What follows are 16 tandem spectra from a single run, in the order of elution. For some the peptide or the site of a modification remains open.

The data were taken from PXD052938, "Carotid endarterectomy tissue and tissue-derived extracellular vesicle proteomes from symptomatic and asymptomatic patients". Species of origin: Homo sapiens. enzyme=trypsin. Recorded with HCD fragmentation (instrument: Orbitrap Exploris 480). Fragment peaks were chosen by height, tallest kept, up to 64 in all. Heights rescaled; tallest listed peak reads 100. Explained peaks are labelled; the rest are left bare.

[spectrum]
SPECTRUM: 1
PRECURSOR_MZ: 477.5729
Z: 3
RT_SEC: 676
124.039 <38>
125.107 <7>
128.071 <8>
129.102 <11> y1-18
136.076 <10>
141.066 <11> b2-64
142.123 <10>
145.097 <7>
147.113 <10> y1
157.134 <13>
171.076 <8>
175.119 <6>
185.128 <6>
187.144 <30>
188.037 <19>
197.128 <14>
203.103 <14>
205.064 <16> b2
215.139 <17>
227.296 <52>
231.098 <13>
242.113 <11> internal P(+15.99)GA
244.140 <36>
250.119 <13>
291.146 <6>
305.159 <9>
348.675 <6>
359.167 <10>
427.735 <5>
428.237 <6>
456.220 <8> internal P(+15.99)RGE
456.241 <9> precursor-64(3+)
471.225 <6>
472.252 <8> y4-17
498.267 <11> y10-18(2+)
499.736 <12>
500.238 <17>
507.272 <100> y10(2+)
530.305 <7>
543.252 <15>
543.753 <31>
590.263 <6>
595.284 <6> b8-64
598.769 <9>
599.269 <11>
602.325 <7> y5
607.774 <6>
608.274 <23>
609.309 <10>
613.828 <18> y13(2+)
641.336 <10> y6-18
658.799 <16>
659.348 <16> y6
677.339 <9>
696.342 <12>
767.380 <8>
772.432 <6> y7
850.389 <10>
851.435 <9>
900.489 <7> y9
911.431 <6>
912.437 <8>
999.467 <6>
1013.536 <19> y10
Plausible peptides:
1) GM(+15.99)GGVP(+15.99)GALGP(+15.99)RGEK: 0.75
2) anything else: 0.25

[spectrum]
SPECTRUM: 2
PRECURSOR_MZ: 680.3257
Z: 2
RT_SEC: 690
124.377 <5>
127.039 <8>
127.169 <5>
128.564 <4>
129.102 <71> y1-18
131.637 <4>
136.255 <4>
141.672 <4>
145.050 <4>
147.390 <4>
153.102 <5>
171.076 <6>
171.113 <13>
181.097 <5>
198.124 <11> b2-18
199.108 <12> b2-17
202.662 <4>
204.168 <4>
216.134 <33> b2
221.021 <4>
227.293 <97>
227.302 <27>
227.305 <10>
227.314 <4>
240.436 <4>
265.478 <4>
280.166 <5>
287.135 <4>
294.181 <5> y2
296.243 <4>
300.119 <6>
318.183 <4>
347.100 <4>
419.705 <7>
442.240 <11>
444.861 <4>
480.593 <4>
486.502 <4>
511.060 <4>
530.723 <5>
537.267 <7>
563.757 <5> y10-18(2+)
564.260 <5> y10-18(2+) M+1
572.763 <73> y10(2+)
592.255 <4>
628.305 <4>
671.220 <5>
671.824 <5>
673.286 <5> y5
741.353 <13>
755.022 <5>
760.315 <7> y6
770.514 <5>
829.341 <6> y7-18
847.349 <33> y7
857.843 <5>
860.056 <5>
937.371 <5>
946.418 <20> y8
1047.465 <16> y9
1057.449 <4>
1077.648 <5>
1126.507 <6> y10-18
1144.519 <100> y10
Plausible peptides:
1) SKPTVSSSM(+31.99)EFK: 0.90
Elemental formula: C57H94N14O22S | Matched intensity: 52% | Residues whose order the peaks leave open: S1-K2, S8-E10, F11-K12

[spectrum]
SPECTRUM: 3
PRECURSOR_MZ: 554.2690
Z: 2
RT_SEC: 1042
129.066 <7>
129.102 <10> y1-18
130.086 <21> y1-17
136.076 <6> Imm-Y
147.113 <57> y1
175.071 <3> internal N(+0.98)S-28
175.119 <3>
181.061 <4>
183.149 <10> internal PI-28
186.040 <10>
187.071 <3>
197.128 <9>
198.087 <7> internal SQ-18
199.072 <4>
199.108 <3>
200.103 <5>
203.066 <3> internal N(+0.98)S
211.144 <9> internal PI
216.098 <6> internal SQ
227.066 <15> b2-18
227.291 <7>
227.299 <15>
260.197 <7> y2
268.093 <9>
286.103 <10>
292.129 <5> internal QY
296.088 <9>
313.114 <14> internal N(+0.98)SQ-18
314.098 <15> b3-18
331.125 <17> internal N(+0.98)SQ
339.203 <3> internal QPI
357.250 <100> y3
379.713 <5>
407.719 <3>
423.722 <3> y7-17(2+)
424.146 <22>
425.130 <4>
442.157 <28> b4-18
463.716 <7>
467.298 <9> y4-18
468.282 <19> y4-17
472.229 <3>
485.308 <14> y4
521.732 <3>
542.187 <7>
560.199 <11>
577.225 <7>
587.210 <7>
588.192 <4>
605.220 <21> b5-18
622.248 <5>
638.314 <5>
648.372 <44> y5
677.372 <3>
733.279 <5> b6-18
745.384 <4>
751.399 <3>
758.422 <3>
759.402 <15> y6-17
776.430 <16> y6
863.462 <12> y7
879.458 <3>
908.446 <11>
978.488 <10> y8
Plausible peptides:
1) EN(+0.98)SQYQPIK: 0.99
Elemental formula: C48H74N12O18 | Matched intensity: 70% | Residues whose order the peaks leave open: none

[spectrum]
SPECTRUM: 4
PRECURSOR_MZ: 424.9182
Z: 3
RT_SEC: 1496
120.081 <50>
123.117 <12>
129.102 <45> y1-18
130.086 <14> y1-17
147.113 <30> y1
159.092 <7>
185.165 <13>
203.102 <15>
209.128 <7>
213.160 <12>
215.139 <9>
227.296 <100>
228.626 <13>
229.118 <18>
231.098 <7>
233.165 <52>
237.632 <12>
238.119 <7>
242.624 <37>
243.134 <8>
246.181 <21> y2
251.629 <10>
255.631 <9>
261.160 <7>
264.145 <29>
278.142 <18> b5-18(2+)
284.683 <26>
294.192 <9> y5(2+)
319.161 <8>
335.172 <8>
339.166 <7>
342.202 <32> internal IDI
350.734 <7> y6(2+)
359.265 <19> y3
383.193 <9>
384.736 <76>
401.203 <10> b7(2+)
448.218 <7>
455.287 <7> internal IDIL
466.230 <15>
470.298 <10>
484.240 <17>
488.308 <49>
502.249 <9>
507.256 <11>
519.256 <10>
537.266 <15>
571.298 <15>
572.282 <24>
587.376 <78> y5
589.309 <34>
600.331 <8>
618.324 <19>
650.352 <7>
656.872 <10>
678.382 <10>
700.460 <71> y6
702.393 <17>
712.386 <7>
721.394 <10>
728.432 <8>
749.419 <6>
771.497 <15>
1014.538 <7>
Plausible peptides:
1) KDVTEIDILVK: 0.99
Elemental formula: C57H101N13O19 | Matched intensity: 28% | Residues whose order the peaks leave open: K1-E5

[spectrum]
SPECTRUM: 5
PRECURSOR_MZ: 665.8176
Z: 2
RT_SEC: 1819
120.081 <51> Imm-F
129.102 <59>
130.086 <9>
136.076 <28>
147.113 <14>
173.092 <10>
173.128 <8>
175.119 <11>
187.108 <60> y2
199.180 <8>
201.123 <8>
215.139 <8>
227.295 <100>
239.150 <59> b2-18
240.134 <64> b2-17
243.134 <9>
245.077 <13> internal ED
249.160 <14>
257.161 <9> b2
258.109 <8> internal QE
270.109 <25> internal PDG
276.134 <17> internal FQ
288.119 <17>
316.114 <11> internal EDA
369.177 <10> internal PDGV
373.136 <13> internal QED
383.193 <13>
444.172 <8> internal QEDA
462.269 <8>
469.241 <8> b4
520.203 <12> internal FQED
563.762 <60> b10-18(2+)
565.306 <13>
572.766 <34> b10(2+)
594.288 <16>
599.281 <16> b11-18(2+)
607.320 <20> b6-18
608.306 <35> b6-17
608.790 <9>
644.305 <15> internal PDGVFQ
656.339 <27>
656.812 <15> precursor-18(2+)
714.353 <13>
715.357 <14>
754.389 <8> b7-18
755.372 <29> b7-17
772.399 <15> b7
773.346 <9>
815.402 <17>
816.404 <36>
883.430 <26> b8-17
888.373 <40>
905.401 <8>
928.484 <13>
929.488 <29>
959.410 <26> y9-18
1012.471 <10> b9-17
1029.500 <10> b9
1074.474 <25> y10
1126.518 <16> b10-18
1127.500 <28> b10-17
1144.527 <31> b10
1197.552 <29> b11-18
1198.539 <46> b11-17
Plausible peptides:
1) QKPDGVFQEDAP: 0.90
Elemental formula: C58H87N15O21 | Matched intensity: 60% | Residues whose order the peaks leave open: Q1-K2, P3-D4, G5-F7, Q8-E9, A11-P12

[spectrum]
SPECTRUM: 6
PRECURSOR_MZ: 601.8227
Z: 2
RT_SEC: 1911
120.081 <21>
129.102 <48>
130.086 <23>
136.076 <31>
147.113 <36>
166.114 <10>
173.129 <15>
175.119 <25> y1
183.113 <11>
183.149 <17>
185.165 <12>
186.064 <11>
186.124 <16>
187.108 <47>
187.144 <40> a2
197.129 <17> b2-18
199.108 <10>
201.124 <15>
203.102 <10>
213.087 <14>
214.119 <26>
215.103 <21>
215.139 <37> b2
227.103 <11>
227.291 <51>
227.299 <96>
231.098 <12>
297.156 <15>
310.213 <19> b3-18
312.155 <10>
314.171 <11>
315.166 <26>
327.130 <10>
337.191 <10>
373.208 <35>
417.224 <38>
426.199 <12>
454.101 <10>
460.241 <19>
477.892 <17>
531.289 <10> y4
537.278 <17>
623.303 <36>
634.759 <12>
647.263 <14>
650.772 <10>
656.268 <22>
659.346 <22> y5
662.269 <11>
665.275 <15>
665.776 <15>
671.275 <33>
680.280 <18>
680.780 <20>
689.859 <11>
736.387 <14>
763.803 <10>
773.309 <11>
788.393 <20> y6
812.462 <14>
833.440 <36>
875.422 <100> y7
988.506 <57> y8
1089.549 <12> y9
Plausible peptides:
1) LTISEQN(+0.98)IQR: 0.50
2) LTISEQNIQ(+0.98)R: 0.45
The site of the modification is ambiguous.

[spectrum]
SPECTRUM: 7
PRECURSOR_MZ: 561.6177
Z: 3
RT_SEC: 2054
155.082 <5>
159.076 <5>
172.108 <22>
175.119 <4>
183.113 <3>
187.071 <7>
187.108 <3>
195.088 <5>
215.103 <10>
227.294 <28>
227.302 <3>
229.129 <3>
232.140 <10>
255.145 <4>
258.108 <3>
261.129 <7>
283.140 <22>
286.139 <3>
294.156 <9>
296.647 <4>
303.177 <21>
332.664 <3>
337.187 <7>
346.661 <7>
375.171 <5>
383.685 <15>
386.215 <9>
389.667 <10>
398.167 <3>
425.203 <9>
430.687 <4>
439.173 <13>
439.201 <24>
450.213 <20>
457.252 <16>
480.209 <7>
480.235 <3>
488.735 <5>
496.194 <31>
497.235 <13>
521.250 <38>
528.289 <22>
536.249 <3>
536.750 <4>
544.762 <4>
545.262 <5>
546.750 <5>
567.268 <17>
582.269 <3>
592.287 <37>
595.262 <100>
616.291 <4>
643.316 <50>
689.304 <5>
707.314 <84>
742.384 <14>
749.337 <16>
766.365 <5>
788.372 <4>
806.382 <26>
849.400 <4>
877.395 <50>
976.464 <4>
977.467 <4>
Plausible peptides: no reliable match

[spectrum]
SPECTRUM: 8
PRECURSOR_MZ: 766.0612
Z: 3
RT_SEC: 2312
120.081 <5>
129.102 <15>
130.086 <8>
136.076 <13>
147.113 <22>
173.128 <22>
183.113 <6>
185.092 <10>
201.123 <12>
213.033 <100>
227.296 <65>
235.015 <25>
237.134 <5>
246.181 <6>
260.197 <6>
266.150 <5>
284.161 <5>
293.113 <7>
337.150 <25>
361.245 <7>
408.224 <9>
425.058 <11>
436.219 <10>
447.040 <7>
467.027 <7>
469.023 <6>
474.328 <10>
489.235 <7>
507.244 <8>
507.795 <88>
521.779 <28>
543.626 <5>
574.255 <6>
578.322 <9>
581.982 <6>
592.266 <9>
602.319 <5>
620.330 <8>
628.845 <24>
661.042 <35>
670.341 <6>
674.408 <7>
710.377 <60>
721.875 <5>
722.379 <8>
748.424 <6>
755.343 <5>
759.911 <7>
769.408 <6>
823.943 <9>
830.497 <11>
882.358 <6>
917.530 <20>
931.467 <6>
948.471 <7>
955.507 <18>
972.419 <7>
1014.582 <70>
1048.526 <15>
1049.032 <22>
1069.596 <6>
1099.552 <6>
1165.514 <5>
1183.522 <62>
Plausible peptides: unknown

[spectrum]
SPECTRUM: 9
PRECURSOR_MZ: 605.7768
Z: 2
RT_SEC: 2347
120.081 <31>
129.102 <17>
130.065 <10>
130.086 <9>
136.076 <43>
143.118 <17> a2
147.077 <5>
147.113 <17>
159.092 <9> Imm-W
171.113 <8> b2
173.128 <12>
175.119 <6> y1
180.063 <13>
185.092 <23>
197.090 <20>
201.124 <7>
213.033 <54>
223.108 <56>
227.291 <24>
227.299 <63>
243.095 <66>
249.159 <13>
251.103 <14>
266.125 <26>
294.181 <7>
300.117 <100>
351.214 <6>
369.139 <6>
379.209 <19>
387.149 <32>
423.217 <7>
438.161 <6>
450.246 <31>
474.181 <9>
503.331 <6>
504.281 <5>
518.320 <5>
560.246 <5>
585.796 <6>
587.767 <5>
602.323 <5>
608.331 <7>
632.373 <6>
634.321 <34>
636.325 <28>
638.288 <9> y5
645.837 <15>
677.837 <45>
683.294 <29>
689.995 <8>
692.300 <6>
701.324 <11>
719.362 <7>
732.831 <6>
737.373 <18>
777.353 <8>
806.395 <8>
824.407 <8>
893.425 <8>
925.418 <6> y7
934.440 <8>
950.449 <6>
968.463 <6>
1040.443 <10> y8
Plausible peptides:
1) AVDTWSW(+3.99)GER: 0.30
2) anything else: 0.70

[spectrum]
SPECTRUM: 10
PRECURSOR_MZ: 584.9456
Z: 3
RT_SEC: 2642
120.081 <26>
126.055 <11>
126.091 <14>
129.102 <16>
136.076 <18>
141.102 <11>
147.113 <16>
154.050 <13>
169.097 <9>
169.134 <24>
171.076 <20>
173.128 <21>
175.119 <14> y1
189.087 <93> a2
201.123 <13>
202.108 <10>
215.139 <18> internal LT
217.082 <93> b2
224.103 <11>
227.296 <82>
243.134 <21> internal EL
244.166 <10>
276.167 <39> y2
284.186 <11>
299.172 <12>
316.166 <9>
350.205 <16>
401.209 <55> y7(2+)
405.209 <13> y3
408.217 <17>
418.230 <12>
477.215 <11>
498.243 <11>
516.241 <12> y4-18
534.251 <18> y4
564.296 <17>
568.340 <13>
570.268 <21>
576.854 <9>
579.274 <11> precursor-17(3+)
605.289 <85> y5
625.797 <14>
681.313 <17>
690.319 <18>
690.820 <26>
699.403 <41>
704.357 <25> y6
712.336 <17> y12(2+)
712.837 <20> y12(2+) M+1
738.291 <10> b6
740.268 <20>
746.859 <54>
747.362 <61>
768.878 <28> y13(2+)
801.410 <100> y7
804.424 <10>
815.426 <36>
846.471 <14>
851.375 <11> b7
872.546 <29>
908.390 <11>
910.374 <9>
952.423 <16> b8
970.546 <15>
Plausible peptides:
1) SELEEQLTPVAEETR + a sodium ion in place of a proton (+21.982 Da) (site open): 0.90

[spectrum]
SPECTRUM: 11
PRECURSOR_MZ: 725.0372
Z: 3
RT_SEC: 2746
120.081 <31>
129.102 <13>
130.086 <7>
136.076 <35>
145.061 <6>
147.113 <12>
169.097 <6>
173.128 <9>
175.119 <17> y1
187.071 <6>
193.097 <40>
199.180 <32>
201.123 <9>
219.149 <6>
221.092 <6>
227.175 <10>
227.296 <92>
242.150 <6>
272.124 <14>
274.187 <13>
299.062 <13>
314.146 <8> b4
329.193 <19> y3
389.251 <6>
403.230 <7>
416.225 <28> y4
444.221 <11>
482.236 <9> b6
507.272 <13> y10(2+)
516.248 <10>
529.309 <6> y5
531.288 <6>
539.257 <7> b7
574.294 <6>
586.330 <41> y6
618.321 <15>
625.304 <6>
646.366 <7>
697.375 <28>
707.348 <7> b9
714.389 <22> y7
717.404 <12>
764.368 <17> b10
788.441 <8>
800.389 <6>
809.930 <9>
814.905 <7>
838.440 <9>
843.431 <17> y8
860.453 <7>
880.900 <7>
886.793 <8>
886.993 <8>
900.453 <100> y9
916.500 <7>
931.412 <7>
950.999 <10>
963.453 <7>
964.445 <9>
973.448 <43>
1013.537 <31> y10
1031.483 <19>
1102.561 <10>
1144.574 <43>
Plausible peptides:
1) GAQGPAGPAGP(+15.99)P(+15.99)GLIGEQGISGPR: 0.50
2) GAQGPAGP(+15.99)AGPP(+15.99)GLIGEQGISGPR: 0.05
3) anything else: 0.45
The site of the modification is ambiguous.

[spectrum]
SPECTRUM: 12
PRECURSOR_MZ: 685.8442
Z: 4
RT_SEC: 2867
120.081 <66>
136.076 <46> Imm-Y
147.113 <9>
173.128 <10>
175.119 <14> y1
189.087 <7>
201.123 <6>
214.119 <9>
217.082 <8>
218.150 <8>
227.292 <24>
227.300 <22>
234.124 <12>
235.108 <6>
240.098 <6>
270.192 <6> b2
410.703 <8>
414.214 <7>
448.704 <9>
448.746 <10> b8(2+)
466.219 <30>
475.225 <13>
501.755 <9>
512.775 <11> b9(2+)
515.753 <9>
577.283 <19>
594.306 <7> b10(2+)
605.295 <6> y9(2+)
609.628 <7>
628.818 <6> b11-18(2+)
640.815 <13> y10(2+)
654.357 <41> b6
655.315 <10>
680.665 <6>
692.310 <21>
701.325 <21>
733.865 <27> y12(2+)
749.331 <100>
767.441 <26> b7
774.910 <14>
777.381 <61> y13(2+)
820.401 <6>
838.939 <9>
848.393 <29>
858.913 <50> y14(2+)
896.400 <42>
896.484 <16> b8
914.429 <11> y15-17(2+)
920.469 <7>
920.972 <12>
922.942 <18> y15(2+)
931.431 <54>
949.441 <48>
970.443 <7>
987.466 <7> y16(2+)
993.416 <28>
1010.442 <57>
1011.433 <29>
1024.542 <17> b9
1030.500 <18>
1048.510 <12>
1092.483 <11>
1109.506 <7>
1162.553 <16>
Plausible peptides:
1) LRPTGEIEQYSVSATYELQREDR: 0.90
Elemental formula: C117H186N34O42 | Matched intensity: 31% | Residues whose order the peaks leave open: L1-R2, P3-E6, V12-S13, T15-D22

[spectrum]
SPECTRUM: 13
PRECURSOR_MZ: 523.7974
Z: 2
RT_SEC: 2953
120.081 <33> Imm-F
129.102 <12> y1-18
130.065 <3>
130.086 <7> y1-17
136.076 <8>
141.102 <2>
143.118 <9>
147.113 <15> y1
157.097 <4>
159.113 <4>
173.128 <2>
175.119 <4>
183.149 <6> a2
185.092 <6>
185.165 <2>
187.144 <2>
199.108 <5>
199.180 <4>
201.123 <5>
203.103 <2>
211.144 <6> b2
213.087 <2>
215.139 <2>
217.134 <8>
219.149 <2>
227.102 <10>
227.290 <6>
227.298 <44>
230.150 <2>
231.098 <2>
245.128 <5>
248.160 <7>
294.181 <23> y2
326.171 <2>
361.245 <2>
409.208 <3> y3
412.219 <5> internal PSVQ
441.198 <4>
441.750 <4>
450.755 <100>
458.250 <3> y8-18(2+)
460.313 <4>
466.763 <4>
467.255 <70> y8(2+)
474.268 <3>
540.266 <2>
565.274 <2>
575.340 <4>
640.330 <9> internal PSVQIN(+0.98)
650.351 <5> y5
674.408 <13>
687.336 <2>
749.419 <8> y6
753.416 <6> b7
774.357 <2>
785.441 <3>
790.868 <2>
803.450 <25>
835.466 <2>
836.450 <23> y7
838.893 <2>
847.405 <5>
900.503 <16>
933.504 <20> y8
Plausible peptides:
1) IPSVQIN(+0.98)FK: 0.95
Elemental formula: C49H79N11O14 | Matched intensity: 42% | Residues whose order the peaks leave open: Q5-I6

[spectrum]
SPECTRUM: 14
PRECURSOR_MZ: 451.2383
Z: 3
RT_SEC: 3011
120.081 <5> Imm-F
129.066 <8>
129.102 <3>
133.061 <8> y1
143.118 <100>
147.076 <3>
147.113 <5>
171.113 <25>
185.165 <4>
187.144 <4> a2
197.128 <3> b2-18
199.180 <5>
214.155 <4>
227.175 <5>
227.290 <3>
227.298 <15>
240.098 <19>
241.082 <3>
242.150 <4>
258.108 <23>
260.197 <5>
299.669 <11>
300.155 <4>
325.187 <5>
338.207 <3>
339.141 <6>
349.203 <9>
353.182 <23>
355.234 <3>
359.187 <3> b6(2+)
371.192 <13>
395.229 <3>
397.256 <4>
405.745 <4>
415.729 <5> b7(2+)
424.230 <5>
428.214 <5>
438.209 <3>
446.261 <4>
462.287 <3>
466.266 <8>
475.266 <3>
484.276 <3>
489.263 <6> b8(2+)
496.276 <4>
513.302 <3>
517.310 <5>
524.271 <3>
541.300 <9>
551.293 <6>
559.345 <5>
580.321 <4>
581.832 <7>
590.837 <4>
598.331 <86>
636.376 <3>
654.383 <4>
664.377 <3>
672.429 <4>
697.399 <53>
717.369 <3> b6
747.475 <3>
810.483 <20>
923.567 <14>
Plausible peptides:
1) TIHDLHLFIEN: 0.35
2) anything else: 0.65

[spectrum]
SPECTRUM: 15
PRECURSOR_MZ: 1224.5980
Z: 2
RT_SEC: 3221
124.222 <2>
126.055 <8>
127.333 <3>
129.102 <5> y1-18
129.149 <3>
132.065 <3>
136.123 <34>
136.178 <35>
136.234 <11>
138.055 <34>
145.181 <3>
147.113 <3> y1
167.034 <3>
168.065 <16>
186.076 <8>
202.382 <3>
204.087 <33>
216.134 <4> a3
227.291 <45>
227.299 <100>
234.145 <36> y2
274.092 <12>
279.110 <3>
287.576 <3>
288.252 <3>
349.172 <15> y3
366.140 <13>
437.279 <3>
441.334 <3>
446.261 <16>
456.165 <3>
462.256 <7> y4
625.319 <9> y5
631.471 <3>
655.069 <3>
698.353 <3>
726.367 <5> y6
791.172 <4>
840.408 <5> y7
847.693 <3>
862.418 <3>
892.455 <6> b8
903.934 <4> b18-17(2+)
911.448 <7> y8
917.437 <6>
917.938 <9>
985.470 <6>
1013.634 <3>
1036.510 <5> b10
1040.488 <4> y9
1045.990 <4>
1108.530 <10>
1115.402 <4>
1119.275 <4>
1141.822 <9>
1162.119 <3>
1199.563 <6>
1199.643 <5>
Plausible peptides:
1) GSVLSREYSGTIASEANTYLN(+0.98)SK: 0.98
Elemental formula: C104H166N28O40 | Matched intensity: 19% | Residues whose order the peaks leave open: G1-Y8, S9-G10, T11-S14

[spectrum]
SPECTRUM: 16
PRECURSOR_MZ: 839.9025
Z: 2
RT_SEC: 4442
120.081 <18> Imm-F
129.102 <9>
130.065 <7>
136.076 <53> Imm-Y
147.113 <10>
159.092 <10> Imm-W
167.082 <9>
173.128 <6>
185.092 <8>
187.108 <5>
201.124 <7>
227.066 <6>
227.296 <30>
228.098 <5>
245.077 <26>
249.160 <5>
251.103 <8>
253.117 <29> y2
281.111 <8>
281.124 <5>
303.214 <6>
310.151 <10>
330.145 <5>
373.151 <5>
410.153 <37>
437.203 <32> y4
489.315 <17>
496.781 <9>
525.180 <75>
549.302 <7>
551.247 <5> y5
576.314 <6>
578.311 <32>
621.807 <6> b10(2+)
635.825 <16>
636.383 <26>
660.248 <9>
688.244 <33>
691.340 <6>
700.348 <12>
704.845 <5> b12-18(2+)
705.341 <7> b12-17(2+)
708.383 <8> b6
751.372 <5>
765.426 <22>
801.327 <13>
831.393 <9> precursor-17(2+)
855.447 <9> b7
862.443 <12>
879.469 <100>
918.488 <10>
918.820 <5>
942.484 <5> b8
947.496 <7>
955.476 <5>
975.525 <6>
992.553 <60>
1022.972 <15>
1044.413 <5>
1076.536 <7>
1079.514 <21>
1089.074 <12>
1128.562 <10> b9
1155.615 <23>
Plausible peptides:
1) TWGLHLFSWNPSYA: 0.75
2) anything else: 0.25